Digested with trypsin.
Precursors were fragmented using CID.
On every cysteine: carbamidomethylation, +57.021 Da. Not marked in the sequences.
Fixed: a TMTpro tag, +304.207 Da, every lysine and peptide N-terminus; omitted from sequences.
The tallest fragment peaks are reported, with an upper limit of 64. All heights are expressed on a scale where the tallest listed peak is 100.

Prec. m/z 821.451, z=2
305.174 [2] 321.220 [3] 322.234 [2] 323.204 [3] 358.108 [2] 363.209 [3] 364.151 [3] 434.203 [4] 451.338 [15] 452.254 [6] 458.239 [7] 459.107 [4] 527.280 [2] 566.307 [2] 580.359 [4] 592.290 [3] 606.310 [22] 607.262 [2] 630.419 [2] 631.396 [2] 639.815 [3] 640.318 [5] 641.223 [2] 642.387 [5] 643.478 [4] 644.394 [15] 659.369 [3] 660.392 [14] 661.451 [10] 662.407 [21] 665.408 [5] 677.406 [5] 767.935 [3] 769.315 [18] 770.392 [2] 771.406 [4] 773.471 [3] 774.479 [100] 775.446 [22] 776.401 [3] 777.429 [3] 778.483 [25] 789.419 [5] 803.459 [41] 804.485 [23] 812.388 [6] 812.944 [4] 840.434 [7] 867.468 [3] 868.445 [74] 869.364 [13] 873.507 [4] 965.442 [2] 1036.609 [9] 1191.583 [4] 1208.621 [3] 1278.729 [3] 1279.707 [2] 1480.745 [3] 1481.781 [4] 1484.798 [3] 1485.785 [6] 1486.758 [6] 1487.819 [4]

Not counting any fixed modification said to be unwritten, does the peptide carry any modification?
No reportable modification.

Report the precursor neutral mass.
Subtract 1.00728 from the m/z and multiply the result by 2: 1640.887 Da.

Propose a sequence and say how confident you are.
EGDYVPPEK (99%)

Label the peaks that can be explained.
{"580.359": "y2", "606.310": "b3", "660.392": "y3-NH3", "677.406": "y3", "774.479": "y4", "812.944": "p-NH3++", "840.434": "a5", "868.445": "b5", "873.507": "y5", "1036.609": "y6", "1191.583": "b8", "1208.621": "y8"}

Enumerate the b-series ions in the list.
b3, b5 and b8.